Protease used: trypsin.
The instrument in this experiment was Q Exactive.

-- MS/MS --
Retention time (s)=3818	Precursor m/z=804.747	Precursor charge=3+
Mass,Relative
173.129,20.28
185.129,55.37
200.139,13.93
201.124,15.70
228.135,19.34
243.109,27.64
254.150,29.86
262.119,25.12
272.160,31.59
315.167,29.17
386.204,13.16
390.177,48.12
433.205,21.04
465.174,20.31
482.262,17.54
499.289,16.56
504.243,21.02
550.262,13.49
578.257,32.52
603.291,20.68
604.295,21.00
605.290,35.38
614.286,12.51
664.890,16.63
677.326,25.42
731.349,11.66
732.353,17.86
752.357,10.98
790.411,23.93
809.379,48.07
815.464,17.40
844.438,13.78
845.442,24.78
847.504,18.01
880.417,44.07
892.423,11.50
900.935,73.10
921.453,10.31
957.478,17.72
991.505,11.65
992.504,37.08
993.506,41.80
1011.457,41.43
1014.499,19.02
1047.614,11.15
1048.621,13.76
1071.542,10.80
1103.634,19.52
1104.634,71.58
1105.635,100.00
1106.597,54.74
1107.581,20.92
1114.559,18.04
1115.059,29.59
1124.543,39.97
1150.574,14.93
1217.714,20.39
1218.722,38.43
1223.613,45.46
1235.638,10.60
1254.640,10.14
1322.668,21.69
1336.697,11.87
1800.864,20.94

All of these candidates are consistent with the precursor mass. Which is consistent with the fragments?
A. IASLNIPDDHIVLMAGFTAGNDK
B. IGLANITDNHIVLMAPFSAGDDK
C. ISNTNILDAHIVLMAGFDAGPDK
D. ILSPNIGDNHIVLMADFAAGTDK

A, sequence IASLNIPDDHIVLMAGFTAGNDK. Matched b and y fragment ions: 18 for A, 0 for B, 3 for C and 0 for D.

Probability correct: 99%
Ions assigned:
y4+	433.205
y5+	504.243
y6+	605.290
y7+	752.357
y8+	809.379
y9+	880.417
y10+	1011.457
y11+	1124.543
y12+	1223.613
y13+	1336.697
y17+	1800.864
y17++	900.935
y18++	957.478
y19++	1014.499
y21++	1114.559
b2+	185.129
b3+	272.160
b5+	499.289
y17-NH3++	892.423
b3-H2O+	254.150
b5-NH3+	482.262
AGN internal	243.109
SLN internal	315.167
ASLN internal	386.204
PDDH internal	465.174
PDDHI internal	578.257
PDDHIV internal	677.326
y21++ isotope	1115.059